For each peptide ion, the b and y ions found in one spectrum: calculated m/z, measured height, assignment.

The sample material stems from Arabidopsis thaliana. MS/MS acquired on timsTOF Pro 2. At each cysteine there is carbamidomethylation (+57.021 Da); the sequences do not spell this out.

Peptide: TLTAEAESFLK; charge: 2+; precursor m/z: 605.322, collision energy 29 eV
Masse 387.224 Int. 421 (b4)
Masse 407.265 Int. 457 (y3)
Masse 623.340 Int. 390 (y5)
Masse 694.377 Int. 616 (y6)
Masse 716.346 Int. 530 (b7)
Masse 823.420 Int. 390 (y7)
Masse 894.457 Int. 1000 (y8)
Masse 995.504 Int. 622 (y9)

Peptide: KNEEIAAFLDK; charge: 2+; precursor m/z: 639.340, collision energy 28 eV
Masse 522.292 Int. 521 (y4)
Masse 614.314 Int. 431 (b5)
Masse 685.352 Int. 431 (b6)
Masse 756.389 Int. 813 (b7)
Masse 777.451 Int. 854 (y7)
Masse 903.457 Int. 577 (b8)
Masse 906.493 Int. 1000 (y8)
Masse 1016.541 Int. 439 (b9)
Masse 1035.536 Int. 73 (y9)
Masse 1149.579 Int. 683 (y10)

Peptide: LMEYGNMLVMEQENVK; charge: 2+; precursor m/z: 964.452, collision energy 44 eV
Masse 537.238 Int. 688 (b4)
Masse 708.302 Int. 802 (b6)
Masse 746.368 Int. 396 (y6)
Masse 839.343 Int. 781 (b7)
Masse 877.408 Int. 719 (y7)
Masse 952.427 Int. 229 (b8)
Masse 976.477 Int. 969 (y8)
Masse 1089.561 Int. 1000 (y9)
Masse 1391.666 Int. 521 (y12)